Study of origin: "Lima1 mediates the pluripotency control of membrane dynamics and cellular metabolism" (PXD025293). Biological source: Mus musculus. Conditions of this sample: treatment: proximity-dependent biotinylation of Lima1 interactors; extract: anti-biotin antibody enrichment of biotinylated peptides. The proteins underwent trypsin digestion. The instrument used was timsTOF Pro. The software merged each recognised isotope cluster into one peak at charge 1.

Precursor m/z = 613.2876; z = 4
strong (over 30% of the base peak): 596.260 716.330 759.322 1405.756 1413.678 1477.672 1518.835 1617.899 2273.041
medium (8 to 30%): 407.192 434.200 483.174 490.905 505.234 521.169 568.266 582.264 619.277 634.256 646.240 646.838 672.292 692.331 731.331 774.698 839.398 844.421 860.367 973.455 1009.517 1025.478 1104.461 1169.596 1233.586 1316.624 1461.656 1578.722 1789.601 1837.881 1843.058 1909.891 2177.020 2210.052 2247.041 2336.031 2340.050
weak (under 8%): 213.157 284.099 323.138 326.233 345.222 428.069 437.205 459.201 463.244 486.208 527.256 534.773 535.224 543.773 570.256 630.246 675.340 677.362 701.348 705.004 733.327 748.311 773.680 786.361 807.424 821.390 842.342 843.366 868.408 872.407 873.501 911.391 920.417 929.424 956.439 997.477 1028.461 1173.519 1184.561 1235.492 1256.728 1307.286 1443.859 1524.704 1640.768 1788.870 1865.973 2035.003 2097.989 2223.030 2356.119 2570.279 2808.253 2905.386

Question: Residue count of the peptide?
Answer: 21 residues long.

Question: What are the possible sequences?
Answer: IC(+57.02)ANHYITPM(+15.99)M(+15.99)ELKPNAGSDR
Reliability: near certain

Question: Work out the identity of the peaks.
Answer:
y(4): 434.20
b(4): 459.20
internal-C(+57.02)ANH: 483.17
internal-ANHY: 486.21
y(5): 505.23
internal-PM(+15.99)M(+15.99)E: 521.17
y(10)-H2O(2+): 534.77
a(5): 568.27
b(5): 596.26
y(6): 619.28
internal-PM(+15.99)M(+15.99)EL: 634.26
y(7): 716.33
a(6): 731.33
b(6): 759.32
y(8): 844.42
b(7): 872.41
b(8): 973.46
y(11)-CH4SO: 1169.60
y(11): 1233.59
y(12)-CH4SO: 1316.62
y(13)-CH4SO: 1413.68
y(13): 1477.67
y(14): 1578.72
y(19): 2177.02
y(20)-CH4SO: 2273.04

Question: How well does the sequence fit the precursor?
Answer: By calculation the m/z is 613.2870, which means an error of +1.0 ppm.